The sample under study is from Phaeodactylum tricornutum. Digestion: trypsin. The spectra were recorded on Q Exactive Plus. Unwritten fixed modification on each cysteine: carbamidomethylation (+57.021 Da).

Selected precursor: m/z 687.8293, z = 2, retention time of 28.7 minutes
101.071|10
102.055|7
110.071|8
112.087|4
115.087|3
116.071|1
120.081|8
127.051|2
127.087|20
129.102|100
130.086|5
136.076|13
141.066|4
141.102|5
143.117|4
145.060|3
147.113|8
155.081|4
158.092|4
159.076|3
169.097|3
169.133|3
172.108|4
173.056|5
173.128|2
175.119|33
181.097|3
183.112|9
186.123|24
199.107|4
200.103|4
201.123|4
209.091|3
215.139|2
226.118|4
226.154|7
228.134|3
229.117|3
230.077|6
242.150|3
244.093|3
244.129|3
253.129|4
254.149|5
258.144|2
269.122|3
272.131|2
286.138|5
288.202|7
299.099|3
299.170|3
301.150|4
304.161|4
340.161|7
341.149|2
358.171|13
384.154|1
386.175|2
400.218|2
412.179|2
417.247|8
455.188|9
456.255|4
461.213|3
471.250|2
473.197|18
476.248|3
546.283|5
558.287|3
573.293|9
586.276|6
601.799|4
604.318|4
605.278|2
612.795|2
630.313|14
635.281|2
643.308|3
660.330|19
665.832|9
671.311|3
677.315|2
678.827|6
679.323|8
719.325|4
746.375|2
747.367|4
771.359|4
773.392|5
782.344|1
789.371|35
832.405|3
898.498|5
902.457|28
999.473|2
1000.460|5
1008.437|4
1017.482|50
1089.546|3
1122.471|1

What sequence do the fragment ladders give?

Precursor m/z = 687.8293, charge = 2+, neutral mass = 1373.644 Da.

From a start of water plus a proton (19.018), the y ions read from the C-terminal end:
y1 175.119: +156.101 = R
y2 304.161: +129.042 = E
y3 417.247: +113.086 = L/I
y4 546.283: +129.036 = E
y5 660.330: +114.047 = N
y6 789.371: +129.041 = E
y7 902.457: +113.086 = L/I
y8 1017.482: +115.025 = D
From the final y ion to the whole peptide (MH+): 357.17 = an unresolved gap

Take a proton (1.007) as the start and read the b series from the N-terminus:
b2 173.056: +172.049 = maybe D + G; order not shown
b3 230.077: +57.021 = G
b4 358.171: +128.094 = K
b5 473.197: +115.026 = D
b6 586.276: +113.079 = L/I

These steps get as far as [172.049 Da]GKDLENELER, leaving the gaps open. Leu and Ile weigh the same, so both are written L.

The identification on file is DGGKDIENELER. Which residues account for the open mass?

Gap 172.049 -> DG (172.048)
The whole peptide comes to 1373.642 Da, against 1373.644 measured.

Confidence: 99%
Labelled peaks:
  102.06 Imm-E
  112.09 Imm-R-NH3
  145.06 a2
  158.09 y1-NH3
  173.06 b2
  175.12 y1
  186.12 internal GK
  201.12 internal DI-CO
  229.12 internal DI
  230.08 b3
  244.09 internal EN
  244.13 internal KD
  301.15 internal GKD
  304.16 y2
  340.16 b4-H2O
  341.15 b4-NH3
  358.17 b4
  400.22 y3-NH3
  417.25 y3
  455.19 b5-H2O
  473.20 b5
  546.28 y4
  558.29 a6
  573.29 y9²⁺
  586.28 b6
  601.80 y10²⁺
  630.31 y11²⁺
  643.31 y5-NH3
  660.33 y5
  678.83 precursor-H2O²⁺
  679.32 precursor-H2O²⁺ M+1
  771.36 y6-H2O
  789.37 y6
  902.46 y7
  999.47 y8-H2O
  1000.46 y8-NH3
  1017.48 y8